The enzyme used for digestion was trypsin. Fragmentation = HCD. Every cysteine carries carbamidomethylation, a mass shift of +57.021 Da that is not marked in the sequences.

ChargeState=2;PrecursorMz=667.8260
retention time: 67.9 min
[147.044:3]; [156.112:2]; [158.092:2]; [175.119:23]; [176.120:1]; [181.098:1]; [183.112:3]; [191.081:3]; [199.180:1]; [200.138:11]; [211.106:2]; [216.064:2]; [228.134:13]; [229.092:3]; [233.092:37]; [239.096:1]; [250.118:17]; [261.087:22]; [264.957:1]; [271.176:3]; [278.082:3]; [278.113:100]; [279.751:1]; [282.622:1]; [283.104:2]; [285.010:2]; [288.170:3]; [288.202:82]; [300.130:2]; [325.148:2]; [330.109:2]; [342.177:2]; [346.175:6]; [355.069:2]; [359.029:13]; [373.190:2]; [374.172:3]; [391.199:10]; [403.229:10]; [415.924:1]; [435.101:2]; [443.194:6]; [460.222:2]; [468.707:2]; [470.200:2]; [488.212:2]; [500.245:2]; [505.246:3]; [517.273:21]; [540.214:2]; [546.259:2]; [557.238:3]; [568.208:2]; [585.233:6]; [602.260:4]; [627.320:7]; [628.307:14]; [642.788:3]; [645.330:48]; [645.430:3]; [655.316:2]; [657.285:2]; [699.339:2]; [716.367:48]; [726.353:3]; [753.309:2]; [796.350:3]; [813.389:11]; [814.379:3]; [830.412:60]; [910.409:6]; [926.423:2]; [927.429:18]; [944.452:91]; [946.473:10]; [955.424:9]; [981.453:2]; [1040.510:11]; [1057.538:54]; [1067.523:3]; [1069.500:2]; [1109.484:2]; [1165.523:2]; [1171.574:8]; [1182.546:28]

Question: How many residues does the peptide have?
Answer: Residue count: 11.

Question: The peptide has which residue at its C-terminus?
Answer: R (arginine).

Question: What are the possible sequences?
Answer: YNLNNAQNDLR
Conf.: 99%

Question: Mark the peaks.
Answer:
mz,ion
158.09,y1-NH3
175.12,y1
176.12,y1 iso1
200.14,NL-CO internal
228.13,NL internal
229.09,NN internal
250.12,a2
261.09,b2-NH3
271.18,y2-NH3
278.11,b2
288.20,y2
300.13,NNA internal
342.18,NLN internal
373.19,b3-H2O
374.17,b3-NH3
391.20,b3
403.23,y3
488.21,b4-NH3
500.25,y4-NH3
517.27,y4
602.26,b5-NH3
627.32,y5-H2O
628.31,y5-NH3
645.33,y5
699.34,y6-NH3
716.37,y6
813.39,y7-NH3
830.41,y7
927.43,y8-NH3
944.45,y8
1040.51,y9-NH3
1057.54,y9
1171.57,y10